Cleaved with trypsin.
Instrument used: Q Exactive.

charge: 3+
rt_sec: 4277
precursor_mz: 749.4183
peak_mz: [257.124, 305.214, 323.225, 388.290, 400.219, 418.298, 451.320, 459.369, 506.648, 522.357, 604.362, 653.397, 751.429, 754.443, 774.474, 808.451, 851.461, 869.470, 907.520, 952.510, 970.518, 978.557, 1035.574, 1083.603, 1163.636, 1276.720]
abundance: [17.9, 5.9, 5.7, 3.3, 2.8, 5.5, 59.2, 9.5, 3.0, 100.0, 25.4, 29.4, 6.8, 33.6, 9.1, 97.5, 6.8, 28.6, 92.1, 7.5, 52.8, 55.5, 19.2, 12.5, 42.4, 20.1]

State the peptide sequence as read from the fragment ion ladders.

For precursor m/z 749.4183 and charge 3+: neutral mass 2245.233 Da.

Take water plus a proton (19.018) as the start and read the y series from the C-terminus:
y1 451.320: +432.302 = K(+304.21)
y2 522.357: +71.037 = A
y3 653.397: +131.040 = M
y4 754.443: +101.046 = T
y5 869.470: +115.027 = D
y6 970.518: +101.048 = T
y7 1083.603: +113.085 = L/I
From the final y ion to the whole peptide (MH+): 1162.64 = a gap of unknown composition

b ions in order from the N-terminus, measured from a proton (1.007):
b1 418.298: +417.291 = L/I with the terminal +304.21
b ion 604.362: +186.064 = a gap, perhaps W, or A + D, or E + G
b ion 751.429: +147.067 = F
b ion 808.451: +57.022 = G
b ion 907.520: +99.069 = V
b ion 978.557: +71.037 = A
b ion 1035.574: +57.017 = G
b ion 1163.636: +128.062 = Q
b ion 1276.720: +113.084 = L/I

These singly charged ions give only part of the sequence: [TMTpro]-L{186.064}FGVAGQLTDTMAK[TMTpro]. L is written for L/I.

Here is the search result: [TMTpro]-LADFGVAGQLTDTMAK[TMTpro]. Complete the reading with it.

- AD: calculated 186.064, observed 186.064
Whole peptide: calculated 2245.227 Da, measured 2245.233.

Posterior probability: 0.99
Fragment annotation:
- 451.320: y1
- 522.357: y2
- 653.397: y3
- 754.443: y4
- 869.470: y5
- 970.518: y6
- 1083.603: y7
- 418.298: b1
- 604.362: b3
- 751.429: b4
- 808.451: b5
- 907.520: b6
- 978.557: b7
- 1035.574: b8
- 1163.636: b9
- 1276.720: b10
- 851.461: y5-H2O
- 952.510: y6-H2O
- 257.124: internal-AGQ
- 400.219: internal-GQLT
- 305.214: whole tag